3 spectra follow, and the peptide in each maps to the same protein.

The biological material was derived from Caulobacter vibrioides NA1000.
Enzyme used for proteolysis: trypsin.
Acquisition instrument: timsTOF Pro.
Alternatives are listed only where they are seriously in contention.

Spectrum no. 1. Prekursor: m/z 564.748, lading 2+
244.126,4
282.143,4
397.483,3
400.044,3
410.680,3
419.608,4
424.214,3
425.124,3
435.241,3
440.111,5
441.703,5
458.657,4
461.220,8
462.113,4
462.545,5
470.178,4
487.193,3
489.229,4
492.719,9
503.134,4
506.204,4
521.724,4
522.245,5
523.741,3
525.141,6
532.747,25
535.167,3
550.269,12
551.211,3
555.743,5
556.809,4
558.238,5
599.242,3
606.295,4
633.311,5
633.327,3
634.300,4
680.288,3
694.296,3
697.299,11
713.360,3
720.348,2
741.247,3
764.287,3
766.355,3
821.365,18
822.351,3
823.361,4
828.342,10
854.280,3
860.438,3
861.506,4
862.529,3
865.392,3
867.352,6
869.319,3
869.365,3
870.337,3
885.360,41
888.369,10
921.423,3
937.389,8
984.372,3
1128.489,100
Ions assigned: 244.126 b3, 435.241 y3, 492.719 y8^2, 532.747 precursor-CH4SO^2, 550.269 y4, 555.743 precursor-H2O^2, 697.299 y5, 821.365 y7-CH4SO, 828.342 y6, 854.280 b8, 867.352 y7-H2O, 885.360 y7, 1128.489 precursor
Best hit: SGVGMM[Oxidation]DC[Carbamidomethyl]KK
P(correct): 0.98

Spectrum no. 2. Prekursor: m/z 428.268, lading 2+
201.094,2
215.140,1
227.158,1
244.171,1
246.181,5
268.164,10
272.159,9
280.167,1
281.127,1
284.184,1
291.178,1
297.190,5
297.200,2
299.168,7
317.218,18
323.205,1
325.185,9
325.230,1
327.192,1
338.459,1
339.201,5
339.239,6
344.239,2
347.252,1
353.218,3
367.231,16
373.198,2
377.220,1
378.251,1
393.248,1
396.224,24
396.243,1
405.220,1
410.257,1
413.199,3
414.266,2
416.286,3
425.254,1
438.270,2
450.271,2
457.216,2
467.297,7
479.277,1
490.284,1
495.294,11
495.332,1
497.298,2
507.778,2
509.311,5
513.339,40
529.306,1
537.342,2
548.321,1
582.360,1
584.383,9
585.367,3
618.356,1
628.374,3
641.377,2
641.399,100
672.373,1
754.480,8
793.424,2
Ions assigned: 215.140 b2, 246.181 y2, 268.164 int(APV), 272.159 b3, 317.218 y3, 325.185 b4-H2O, 339.201 int(LGAP), 367.231 int(PVAV), 416.286 y4, 513.339 y5, 584.383 y6, 641.399 y7, 754.480 y8
Best hit: TLGAPVAVK
P(correct): 0.99

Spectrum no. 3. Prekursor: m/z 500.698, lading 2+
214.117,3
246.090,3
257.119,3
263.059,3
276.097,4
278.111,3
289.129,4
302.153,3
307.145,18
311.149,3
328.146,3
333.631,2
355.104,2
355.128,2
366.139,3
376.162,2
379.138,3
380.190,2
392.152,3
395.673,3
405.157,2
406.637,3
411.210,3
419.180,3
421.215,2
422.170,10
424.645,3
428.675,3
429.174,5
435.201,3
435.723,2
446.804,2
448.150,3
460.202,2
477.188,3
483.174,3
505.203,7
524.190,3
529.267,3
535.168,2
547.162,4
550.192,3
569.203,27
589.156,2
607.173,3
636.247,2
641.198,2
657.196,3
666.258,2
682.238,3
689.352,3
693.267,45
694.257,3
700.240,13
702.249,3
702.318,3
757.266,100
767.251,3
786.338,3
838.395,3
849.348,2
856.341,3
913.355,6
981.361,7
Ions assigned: 214.117 int(GVG), 276.097 y4-H2O^2, 307.145 y2, 379.138 y6^2, 422.170 y3, 428.675 y7^2, 569.203 y4, 636.247 y5-CH4SO, 666.258 a7, 682.238 y5-H2O, 693.267 y6-CH4SO, 694.257 b7, 700.240 y5, 757.266 y6, 856.341 y7, 913.355 y8
Best hit: SGVGMM[Oxidation]DC[Carbamidomethyl]K
P(correct): 0.95

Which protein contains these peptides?
Elongation factor Ts (tsf, B8GWS2).

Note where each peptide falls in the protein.
SGVGMMDCK (16-24), SGVGMMDCKK (16-25), TLGAPVAVK (275-283).

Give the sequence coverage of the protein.
Together they cover 19 out of 312 residues (6%).